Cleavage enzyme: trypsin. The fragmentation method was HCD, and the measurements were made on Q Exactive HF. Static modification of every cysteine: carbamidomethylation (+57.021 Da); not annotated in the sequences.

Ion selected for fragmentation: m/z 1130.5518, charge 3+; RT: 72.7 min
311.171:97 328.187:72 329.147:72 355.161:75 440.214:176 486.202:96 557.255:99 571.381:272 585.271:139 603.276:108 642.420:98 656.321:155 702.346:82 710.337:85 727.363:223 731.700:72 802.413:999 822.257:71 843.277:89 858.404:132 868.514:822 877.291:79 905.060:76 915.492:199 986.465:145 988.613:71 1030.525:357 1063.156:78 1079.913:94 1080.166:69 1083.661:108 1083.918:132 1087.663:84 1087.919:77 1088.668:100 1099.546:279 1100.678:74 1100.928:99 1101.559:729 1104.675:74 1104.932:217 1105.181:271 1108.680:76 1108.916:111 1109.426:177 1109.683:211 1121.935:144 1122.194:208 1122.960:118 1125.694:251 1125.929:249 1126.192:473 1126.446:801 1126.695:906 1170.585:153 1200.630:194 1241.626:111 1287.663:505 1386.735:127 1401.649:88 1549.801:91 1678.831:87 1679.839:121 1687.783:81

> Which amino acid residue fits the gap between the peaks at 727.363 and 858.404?
For a gap of 131.041, the match is methionine (M), with residue mass 131.040.

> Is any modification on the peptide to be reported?
No modification to report.

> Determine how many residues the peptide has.
The peptide is 31 residues long.

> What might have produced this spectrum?
- DLVNDVAMQIAACPNVEYVSVADIPQEMVAK [near certain]

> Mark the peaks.
311.171: internal-PNV, 328.187: b3, 329.147: internal-VND, 355.161: internal-PQE, 440.214: internal-PNVE, 486.202: internal-PQEM, 557.255: b5, 585.271: internal-PQEMV, 603.276: internal-PNVEY, 656.321: b6, 702.346: internal-PNVEYV, 710.337: b7-NH3, 727.363: b7, 802.413: y7, 858.404: b8, 915.492: y8, 986.465: b9, 1030.525: y9, 1099.546: b10, 1101.559: y10, 1170.585: b11, 1200.630: y11, 1241.626: b12, 1287.663: y12, 1386.735: y13, 1401.649: b13, 1549.801: y14, 1678.831: y15, 1679.839: y15 isotope

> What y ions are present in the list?
y7, y8, y9, y10, y11, y12, y13, y14 and y15.

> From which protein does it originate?
Elongation factor Ts (tsf, P74070), residues 93 to 123.